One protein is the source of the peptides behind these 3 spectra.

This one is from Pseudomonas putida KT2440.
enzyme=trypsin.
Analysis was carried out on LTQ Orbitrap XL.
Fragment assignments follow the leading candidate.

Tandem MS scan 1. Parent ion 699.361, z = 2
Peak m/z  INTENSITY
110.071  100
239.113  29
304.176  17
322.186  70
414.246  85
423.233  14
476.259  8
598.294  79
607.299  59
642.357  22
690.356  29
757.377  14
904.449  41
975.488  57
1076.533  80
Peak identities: [(414.246, "y4+"), (642.357, "y6+ +LD"), (757.377, "y7+ +D"), (904.449, "y8+ +F"), (975.488, "y9+ +A"), (1076.533, "y10+ +T"), (607.299, "y11++ +H"), (322.186, "b3+ +ALH"), (423.233, "b4+ +T"), (598.294, "y11-H2O++"), (304.176, "b3-H2O+"), (476.259, "b5-H2O+"), (690.356, "p-H2O++"), (239.113, "int(HT)"), (110.071, "immonium H")]
Possible peptides: {"ALHTAFDLDAPAR": "very strong"}

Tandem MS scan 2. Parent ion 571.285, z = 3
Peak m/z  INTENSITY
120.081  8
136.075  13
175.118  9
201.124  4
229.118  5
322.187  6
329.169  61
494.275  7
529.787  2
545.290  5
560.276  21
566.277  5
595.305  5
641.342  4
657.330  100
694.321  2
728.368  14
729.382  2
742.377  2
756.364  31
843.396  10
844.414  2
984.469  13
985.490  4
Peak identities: [(560.276, "y5+"), (657.330, "y6+ +P"), (329.169, "y6++"), (728.368, "y7+ +A"), (843.396, "y8+ +D"), (322.187, "b3+ +ALH"), (494.275, "b5+ +TA"), (641.342, "b6+ +F"), (756.364, "b7+ +D"), (984.469, "b9+ +LD"), (201.124, "int(DL-CO)"), (229.118, "int(DL)"), (120.081, "immonium F")]
Possible peptides: {"ALHTAFDLDAPARQGE": "very strong"}

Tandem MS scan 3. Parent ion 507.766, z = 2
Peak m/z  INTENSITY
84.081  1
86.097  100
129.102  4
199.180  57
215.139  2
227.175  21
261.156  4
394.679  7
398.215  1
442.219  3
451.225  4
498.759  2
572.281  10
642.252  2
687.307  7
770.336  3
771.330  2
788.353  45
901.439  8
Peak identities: [(261.156, "y2+ +NK"), (398.215, "y3+ +H"), (572.281, "y5+ +SS"), (687.307, "y6+ +D"), (788.353, "y7+ +T"), (394.679, "y7++"), (901.439, "y8+ +L"), (451.225, "y8++"), (227.175, "b2+ +IL"), (129.102, "y1-H2O+"), (770.336, "y7-H2O+"), (771.330, "y7-NH3+"), (442.219, "y8-H2O++"), (199.180, "a2+"), (498.759, "p-H2O++"), (215.139, "int(LT)"), (84.081, "immonium K-NH3"), (86.097, "immonium L/I")]
Possible peptides: {"ILTDSSHNK": "very strong"}

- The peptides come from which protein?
  Aspartate kinase (PP_4473, Q88EI9).

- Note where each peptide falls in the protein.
  ILTDSSHNK (102-110), ALHTAFDLDAPAR (396-408), ALHTAFDLDAPARQGE (396-411).

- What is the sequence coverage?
  25 of the 411 residues, or 6%.